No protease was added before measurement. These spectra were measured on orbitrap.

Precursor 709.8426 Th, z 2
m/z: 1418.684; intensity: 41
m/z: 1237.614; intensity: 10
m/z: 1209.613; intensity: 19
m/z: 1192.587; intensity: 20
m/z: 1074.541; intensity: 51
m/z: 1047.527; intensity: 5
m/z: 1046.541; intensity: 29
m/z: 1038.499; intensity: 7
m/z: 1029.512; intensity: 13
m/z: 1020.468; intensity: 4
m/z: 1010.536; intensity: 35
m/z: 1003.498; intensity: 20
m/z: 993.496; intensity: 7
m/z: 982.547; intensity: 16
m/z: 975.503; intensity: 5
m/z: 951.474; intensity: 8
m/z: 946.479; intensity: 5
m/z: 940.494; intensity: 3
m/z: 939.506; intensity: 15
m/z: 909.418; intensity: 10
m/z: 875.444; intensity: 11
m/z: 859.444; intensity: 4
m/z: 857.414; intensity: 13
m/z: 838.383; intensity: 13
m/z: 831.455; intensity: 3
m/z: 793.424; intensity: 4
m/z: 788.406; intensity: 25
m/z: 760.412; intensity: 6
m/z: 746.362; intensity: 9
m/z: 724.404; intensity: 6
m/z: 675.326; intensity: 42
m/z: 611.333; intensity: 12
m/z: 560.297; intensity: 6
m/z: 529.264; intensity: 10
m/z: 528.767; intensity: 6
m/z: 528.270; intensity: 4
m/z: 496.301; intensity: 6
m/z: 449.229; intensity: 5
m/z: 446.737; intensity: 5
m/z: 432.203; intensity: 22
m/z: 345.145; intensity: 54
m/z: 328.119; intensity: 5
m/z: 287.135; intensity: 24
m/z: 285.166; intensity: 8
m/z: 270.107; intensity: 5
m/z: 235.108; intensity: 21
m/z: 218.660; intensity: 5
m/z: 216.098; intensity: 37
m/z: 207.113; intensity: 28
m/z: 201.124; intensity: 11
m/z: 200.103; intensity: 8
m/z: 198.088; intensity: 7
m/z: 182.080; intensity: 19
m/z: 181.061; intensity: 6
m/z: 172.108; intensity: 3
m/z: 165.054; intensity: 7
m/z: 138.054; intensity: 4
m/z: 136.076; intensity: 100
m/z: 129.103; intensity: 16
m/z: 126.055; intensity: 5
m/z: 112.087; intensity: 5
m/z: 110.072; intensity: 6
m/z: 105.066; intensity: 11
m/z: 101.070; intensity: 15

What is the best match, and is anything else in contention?
RQM[+15.9949]KDISQAYY, almost certain, 99%

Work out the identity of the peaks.
m/z 136.076: immonium Y
m/z 345.145: y2
m/z 1074.541: b9
m/z 675.326: b5
m/z 216.098: int SQ
m/z 1010.536: b9-CH4SO
m/z 1046.541: a9
m/z 207.113: int AY-CO
m/z 788.406: b6
m/z 287.135: int SQA
m/z 432.203: b3
m/z 235.108: int AY
m/z 1003.498: b8
m/z 1209.613: a10
m/z 182.080: y1
m/z 939.506: b8-CH4SO
m/z 101.070: immonium Q
m/z 857.414: b7-H2O
m/z 201.124: int IS
m/z 875.444: b7
m/z 529.264: b9-NH3^2
m/z 1237.614: b10
m/z 285.166: b2
m/z 200.103: int QA
m/z 198.088: int SQ-H2O
m/z 528.767: b9-H2O^2
m/z 560.297: b4
m/z 496.301: b4-CH4SO
m/z 760.412: a6
m/z 112.087: immonium R-NH3
m/z 975.503: a8
m/z 172.108: int QA-CO

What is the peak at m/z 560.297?
The identity of the m/z 560.297 peak is b4: the first 4 residues (RQMK), charge 1+.